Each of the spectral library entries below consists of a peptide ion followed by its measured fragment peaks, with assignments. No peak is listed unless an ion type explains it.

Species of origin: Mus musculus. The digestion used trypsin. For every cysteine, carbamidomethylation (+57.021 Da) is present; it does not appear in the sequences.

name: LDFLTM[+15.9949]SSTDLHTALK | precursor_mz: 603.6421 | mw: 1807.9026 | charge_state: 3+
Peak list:
120.081|1.00 [imm(F)]
229.118|0.37 [b2]
1072.563|0.33 [y10]
201.123|0.30 [a2]
129.102|0.27 [y1-H2O]
376.187|0.22 [b3]
233.165|0.22 [internal FL-CO]
147.113|0.17 [y1]
432.281|0.15 [y4]
985.532|0.15 [y9]
249.090|0.14 [internal TM[+15.9949]]
660.826|0.14 [y12^2+]
263.103|0.13 [internal DF]
898.497|0.12 [y8]
235.107|0.12 [internal DF-CO]
130.086|0.11 [y1-NH3]
110.072|0.11 [imm(H)]
682.426|0.11 [y6]
569.347|0.10 [y5]
261.160|0.09 [internal FL]
331.234|0.08 [y3]
260.197|0.08 [y2]
797.458|0.08 [y7]
610.302|0.08 [y11^2+]
628.827|0.07 [y12-CH4SO^2+]
215.139|0.06 [internal LT]
Reliability: 99%